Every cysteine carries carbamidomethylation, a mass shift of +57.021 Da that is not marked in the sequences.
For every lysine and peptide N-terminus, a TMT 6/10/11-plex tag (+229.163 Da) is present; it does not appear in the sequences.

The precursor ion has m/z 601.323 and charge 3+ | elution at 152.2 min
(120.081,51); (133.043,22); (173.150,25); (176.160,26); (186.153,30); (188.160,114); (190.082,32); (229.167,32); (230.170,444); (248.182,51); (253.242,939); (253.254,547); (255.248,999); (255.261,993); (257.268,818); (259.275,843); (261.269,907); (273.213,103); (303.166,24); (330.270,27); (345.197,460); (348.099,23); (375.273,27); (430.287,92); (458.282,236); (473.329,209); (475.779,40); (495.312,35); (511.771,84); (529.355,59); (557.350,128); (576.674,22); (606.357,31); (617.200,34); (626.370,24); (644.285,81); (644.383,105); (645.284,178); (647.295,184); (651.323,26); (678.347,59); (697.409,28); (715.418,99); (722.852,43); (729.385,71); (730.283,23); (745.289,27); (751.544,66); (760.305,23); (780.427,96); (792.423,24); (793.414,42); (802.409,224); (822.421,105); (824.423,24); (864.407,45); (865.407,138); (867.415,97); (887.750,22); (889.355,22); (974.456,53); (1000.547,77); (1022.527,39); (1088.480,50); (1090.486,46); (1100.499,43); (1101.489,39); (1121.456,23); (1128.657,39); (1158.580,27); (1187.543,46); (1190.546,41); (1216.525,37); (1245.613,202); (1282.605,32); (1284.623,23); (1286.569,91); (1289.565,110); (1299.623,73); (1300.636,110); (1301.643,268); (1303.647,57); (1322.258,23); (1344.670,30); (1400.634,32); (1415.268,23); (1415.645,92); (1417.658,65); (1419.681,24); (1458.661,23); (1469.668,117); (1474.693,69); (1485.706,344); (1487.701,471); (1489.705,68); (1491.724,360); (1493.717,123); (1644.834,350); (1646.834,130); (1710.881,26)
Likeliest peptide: DLVSAIGDFCPK, carrying a sodium ion in place of a proton (+21.982 Da) at an undetermined site (uncertain, 40%)
Measured neutral mass: 1800.947 Da
Labelled peaks: Imm-F 120.08; Imm-C(cam) 133.04; tag ion 230.17; b1 345.20; a2 430.29; b2 458.28; y2 473.33; a3 529.36; b3 557.35; b4-H2O 626.37; b4 644.38; b5-H2O 697.41; b5 715.42; y11^2 729.39; y4 780.43; y6 974.46; b8 1022.53; y8 1158.58; y9 1245.61; y10 1344.67

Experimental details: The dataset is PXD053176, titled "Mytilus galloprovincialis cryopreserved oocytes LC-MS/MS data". Organism: Mytilus galloprovincialis. Recorded for this sample: material: oocytes; multiplexed conditions: seawater control, DMSO 1.5 M, ethylene glycol 1.5 M, each cryoprotectant with flash freezing or monitored slow freezing; fraction: 6. Enzyme used for proteolysis: trypsin. For these measurements the instrument was LTQ Orbitrap Elite.